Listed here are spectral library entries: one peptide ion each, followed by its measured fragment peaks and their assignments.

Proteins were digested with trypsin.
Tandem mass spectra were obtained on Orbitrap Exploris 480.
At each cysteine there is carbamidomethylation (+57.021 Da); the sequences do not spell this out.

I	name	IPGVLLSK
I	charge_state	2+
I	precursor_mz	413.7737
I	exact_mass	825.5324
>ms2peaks
(110.071,0.04) / (120.081,0.08) / (129.102,0.31) y1-H2O /
(130.086,0.17) y1-NH3 / (136.076,0.03) / (143.118,0.01) /
(147.113,0.19) y1 / (147.120,0.01) / (157.133,0.14) /
(159.092,0.01) / (169.133,0.05) / (170.060,0.01) /
(175.119,0.03) / (181.097,0.01) / (183.113,0.01) /
(185.128,0.04) / (185.165,0.05) / (187.144,0.03) /
(197.129,0.14) / (199.108,0.02) / (201.123,0.04) /
(207.113,0.02) / (213.160,0.06) / (215.140,0.04) /
(216.134,0.09) y2-H2O / (217.118,0.01) y2-NH3 / (225.123,0.06) /
(231.114,0.02) / (234.145,0.35) y2 / (243.134,0.01) /
(249.161,0.02) / (259.109,0.02) / (268.166,0.04) b3 /
(282.218,0.08) / (296.161,0.03) / (296.197,0.05) /
(310.212,0.06) / (319.111,0.04) / (324.192,0.18) /
(329.218,0.04) y3-H2O / (335.710,0.02) / (347.229,0.26) y3 /
(353.255,0.44) / (357.212,0.02) / (365.145,0.02) /
(367.234,0.02) b4 / (381.222,0.01) / (381.250,0.13) /
(381.285,0.03) / (390.255,0.01) / (392.253,0.02) /
(395.229,0.07) / (409.281,0.08) / (421.319,0.01) /
(422.275,0.01) / (428.286,0.01) / (435.949,0.01) /
(437.275,0.06) / (446.297,0.29) / (452.323,0.09) a5 /
(456.284,0.02) / (470.261,0.03) / (480.318,0.16) b5 /
(485.272,0.02) / (494.333,0.02) / (494.371,0.03) /
(500.247,0.01) / (508.313,0.02) / (522.367,0.06) /
(524.307,0.02) / (542.329,0.02) / (545.305,0.01) /
(549.339,0.01) / (559.380,0.13) y5 / (565.405,0.02) a6 /
(567.350,0.01) int. PGVLLS / (593.401,0.11) b6 / (604.285,0.01) /
(609.397,0.03) / (612.381,0.01) / (616.376,0.03) /
(626.389,0.07) / (642.231,0.01) / (642.419,0.04) /
(652.398,0.06) / (670.413,1.00) / (737.497,0.01) /
(741.451,0.17) / (755.500,0.51) / (765.486,0.05) /
(826.539,0.18) parent
//
ID confidence: strong, 95%

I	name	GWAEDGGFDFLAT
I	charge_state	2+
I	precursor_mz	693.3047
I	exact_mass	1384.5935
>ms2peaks
(110.071,0.05) / (120.065,0.75) y1 / (120.081,1.00) Imm-F /
(129.102,0.13) / (130.050,0.09) / (130.065,0.21) /
(130.086,0.06) / (132.081,0.27) / (136.076,0.11) /
(147.113,0.08) / (157.134,0.11) int. LA-CO / (159.092,0.15) Imm-W /
(173.092,0.48) y2-H2O / (183.113,0.06) / (183.149,0.04) /
(185.129,0.16) int. LA / (187.087,0.21) / (191.103,0.48) y2 /
(198.087,0.16) / (200.139,0.10) / (201.087,0.23) int. AE /
(201.123,0.07) / (215.139,0.06) / (216.113,0.46) a2 /
(228.135,0.06) / (233.165,0.12) int. FL-CO / (234.146,0.10) /
(235.108,0.08) int. FD-CO / (244.108,0.92) b2 / (245.129,0.05) /
(261.160,0.12) int. FL / (263.103,0.18) int. FD / (272.125,0.06) /
(286.177,0.10) y3-H2O / (315.145,0.28) b3 / (316.113,0.08) int. AED /
(318.181,0.13) / (320.124,0.06) int. GFD / (332.197,0.05) int. FLA /
(347.229,0.05) / (349.150,0.08) / (371.166,0.08) /
(376.187,0.06) int. DFL / (377.145,0.16) int. DGGF / (387.166,0.14) int. WAE /
(403.270,0.08) / (408.187,0.05) / (410.170,0.06) int. FDF /
(416.192,0.07) a4 / (431.265,0.05) / (433.244,0.08) y4-H2O /
(443.706,0.08) / (444.187,0.05) b4 / (458.202,0.21) /
(460.182,0.06) / (474.162,0.06) / (488.179,0.08) /
(492.173,0.24) / (500.249,0.05) / (524.214,0.12) /
(529.239,0.18) / (531.219,0.05) a5 / (548.273,0.05) y5-H2O /
(559.215,0.10) b5 / (567.312,0.18) / (577.229,0.06) /
(603.200,0.18) / (612.276,0.09) / (621.215,0.20) /
(629.324,0.06) / (630.286,0.11) / (637.298,0.06) /
(639.241,0.11) / (655.247,0.06) b7-H2O / (669.300,0.12) /
(673.258,0.06) b7 / (674.247,0.08) / (678.349,0.06) /
(687.310,0.06) / (695.372,0.16) / (704.332,0.10) /
(750.275,0.05) / (752.327,0.05) / (808.456,0.14) /
(815.367,0.29) / (820.327,0.10) b8 / (839.322,0.09) /
(879.494,0.11) / (886.404,0.45) / (917.343,0.16) b9-H2O /
(935.351,0.48) b9 / (999.488,0.04) / (1008.535,0.15) /
(1042.490,0.06) / (1054.438,0.06) / (1064.409,0.17) b10-H2O /
(1070.529,0.04) / (1079.576,0.18) / (1082.418,0.30) b10 /
(1156.574,0.07)
//
ID confidence: very strong, 99%